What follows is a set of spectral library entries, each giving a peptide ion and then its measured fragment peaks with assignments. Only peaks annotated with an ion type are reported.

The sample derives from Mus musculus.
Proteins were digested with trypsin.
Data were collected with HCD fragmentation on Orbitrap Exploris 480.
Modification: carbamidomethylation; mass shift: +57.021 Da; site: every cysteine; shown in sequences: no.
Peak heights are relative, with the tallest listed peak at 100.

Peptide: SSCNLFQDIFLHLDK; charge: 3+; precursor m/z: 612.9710
(110.071,11) "Imm-H"|(120.081,100) "Imm-F"|(129.102,8) "y1-H2O"|(130.086,13) "y1-NH3"|(133.043,63) "Imm-C(cam)"|
(147.077,56) "a2"|(147.113,26) "y1"|(175.071,38) "b2"|(200.140,20) "NL-CO internal"|(228.135,14) "NL internal"|
(230.060,9) "SC-H2O internal"|(244.093,12) "QD internal"|(248.070,12) "SC internal"|(251.150,12) "LH internal"|(262.139,22) "y2"|
(275.081,38) "CN internal"|(317.092,18) "b3-H2O"|(375.226,22) "y3"|(386.720,8) "y6(2+)"|(388.166,21) "CNL internal"|
(391.161,14) "FQD internal"|(398.221,11) "FLH internal"|(449.144,10) "b4"|(512.283,46) "y4"|(545.207,8) "b5-NH3"|
(555.797,11) "y9-H2O(2+)"|(556.296,21) "y9-NH3(2+)"|(562.230,22) "b5"|(564.808,12) "y9(2+)"|(625.368,31) "y5"|
(638.342,28) "y10(2+)"|(638.842,28) "y10(2+)+i"|(694.888,9) "y11(2+)"|(772.435,73) "y6"|(831.916,10) "y13(2+)"|
(885.521,30) "y7"|(1000.546,61) "y8"|(1111.580,18) "y9-NH3"|(1128.612,37) "y9"|(1275.678,31) "y10"
Match confidence: 99%